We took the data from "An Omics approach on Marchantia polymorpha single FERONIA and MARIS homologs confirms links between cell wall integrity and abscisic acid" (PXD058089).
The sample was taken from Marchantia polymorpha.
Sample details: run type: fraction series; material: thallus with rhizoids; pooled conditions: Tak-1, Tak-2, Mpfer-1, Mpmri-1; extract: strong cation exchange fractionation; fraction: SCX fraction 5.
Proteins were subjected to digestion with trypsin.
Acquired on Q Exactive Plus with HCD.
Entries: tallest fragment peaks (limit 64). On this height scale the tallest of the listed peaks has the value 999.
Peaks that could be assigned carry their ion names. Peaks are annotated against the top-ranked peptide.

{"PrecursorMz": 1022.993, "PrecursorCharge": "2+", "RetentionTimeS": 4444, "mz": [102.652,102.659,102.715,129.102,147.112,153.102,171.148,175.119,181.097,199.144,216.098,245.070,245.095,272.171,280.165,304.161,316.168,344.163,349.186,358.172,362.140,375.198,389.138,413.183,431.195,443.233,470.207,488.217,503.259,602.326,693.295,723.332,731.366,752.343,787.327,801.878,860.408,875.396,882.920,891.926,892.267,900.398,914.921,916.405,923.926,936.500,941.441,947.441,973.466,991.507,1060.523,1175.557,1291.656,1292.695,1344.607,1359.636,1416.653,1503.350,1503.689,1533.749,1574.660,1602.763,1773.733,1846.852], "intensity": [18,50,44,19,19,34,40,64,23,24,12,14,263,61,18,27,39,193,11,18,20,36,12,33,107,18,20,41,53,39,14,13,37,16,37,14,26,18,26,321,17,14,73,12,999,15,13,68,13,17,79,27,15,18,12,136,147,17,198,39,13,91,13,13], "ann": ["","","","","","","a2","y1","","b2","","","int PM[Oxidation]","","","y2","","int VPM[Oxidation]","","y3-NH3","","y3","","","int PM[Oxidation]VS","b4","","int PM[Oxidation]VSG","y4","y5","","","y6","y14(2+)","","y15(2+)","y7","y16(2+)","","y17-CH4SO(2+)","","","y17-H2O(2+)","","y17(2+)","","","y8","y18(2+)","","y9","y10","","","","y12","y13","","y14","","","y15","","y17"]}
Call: VVPM[Oxidation]VSGPSDLSEEVQAER
Estimated probability: 99%
Matched intensity: 81%; From protein: non-specific serine/threonine protein kinase (AXG93_2587s1380, A0A176WSA1); Location: 212-230; Taxon: Marchantia polymorpha; Neutral mass: 2043.971 Da; Order not fixed by the main ion series: P8-S9